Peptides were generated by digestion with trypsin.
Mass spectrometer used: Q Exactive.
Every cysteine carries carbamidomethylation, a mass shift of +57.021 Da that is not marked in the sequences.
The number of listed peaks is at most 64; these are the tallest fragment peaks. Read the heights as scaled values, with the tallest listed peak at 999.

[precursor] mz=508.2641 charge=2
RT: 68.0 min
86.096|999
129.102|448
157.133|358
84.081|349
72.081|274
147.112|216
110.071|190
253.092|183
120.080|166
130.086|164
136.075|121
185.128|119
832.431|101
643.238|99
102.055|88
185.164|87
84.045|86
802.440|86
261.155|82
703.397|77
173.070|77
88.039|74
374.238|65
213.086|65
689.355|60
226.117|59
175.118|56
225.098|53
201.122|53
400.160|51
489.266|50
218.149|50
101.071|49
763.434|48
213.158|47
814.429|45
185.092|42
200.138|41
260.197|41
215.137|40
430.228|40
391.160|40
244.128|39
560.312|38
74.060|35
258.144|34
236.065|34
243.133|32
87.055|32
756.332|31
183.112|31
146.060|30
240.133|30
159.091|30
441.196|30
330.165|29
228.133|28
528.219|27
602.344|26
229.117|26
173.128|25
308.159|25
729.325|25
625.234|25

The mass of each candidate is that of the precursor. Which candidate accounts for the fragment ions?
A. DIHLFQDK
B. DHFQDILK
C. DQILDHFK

B. Series b and y, matched ions: 3 for A, 8 for B and 1 for C.

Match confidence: very high, 98%
Peak identities: y_1 = 147.11, y_2 = 260.20, y_6 = 763.43, b_2 = 253.09, b_3 = 400.16, b_4 = 528.22, b_5 = 643.24, b_6 = 756.33, y_1-H2O = 129.10, y_1-NH3 = 130.09, b_5-H2O = 625.23, a_1 = 88.04, a_2 = 225.10, internal-FQD = 391.16, immonium Q-NH3 = 84.05, immonium K-NH3 = 84.08, immonium L/I = 86.10, immonium Q = 101.07, immonium H = 110.07, immonium F = 120.08